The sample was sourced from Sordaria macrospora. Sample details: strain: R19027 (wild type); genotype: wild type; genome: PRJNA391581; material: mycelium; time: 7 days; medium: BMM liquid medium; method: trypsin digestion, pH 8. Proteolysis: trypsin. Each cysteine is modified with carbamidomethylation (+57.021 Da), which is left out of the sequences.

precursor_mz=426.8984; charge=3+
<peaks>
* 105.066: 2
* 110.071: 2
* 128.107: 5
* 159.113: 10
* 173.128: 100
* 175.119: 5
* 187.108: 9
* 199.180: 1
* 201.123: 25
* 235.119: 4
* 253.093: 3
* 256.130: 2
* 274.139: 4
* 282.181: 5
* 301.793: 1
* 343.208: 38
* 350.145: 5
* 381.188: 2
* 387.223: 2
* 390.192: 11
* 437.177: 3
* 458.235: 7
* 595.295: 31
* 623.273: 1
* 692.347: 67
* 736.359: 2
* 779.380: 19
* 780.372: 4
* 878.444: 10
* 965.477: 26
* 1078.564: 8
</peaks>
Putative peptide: SIISVSPHDPAR
Reliability: 99%
Close rivals: -
Modified residues: none
Molecular formula: C55H91N17O18
Calculated monoisotopic mass: 1277.6728 Da
Share of listed intensity explained: 95%
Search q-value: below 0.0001
Source protein: Cysteine protease (SMACR_08321, A0A8S8ZN70)
Position in protein: 476-487
Protein's organism: Sordaria macrospora
Observed mass: 1277.673 Da
Matched peaks: 175.119 y1+, 343.208 y3+, 458.235 y4+, 595.295 y5+, 692.347 y6+, 779.380 y7+, 390.192 y7++, 878.444 y8+, 965.477 y9+, 1078.564 y10+, 201.123 b2+, 381.188 y7-H2O++, 173.128 a2+, 159.113 int. SV-CO, 187.108 int. SV, 235.119 int. PH, 253.093 int. HD, 256.130 int. SVS-H2O, 274.139 int. SVS, 350.145 int. PHD, 387.223 int. ISVS, 437.177 int. SPHD, 110.071 immonium H